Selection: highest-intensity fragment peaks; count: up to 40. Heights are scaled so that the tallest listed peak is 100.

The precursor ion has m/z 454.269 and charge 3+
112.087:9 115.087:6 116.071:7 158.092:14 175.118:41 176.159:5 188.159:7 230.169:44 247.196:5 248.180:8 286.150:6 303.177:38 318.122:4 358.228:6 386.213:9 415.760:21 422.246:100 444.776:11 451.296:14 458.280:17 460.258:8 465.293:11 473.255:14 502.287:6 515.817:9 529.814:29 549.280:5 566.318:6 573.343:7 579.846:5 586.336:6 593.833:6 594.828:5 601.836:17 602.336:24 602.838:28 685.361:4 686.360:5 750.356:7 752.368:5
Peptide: (tmt)-QDK(tmt)VEQR
Estimated probability: 0.99
Could also be: -
Chemical formula: C52[13C]8H103N15[15N]2O18 | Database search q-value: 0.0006 | From protein: T-complex protein 1 subunit eta (Cct7, P80313) | Residues: 146-152
Marked peaks: 112.087 (imm(R-NH3)), 158.092 (y1-NH3), 175.118 (y1), 230.169 (whole tag), 286.150 (y2-NH3), 303.177 (y2), 358.228 (b1), 415.760 (b3++), 444.776 (y5++), 465.293 (b4++), 473.255 (b2), 502.287 (y6++), 529.814 (b5++)

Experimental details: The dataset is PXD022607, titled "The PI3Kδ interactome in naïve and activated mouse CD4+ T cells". Derived from Mus musculus. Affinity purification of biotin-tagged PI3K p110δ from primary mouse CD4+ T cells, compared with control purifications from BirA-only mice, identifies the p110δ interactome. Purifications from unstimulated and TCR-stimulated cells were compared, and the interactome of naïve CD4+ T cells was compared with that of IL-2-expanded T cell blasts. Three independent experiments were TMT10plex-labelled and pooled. Recorded for this sample: material: CD4+ T cell blasts; extract: streptavidin affinity purification; mixed: p110δ-AviTag vs control pull-down, unstimulated vs TCR-stimulated. The protease here was trypsin. Precursors were fragmented using HCD; instrument: Q Exactive Plus.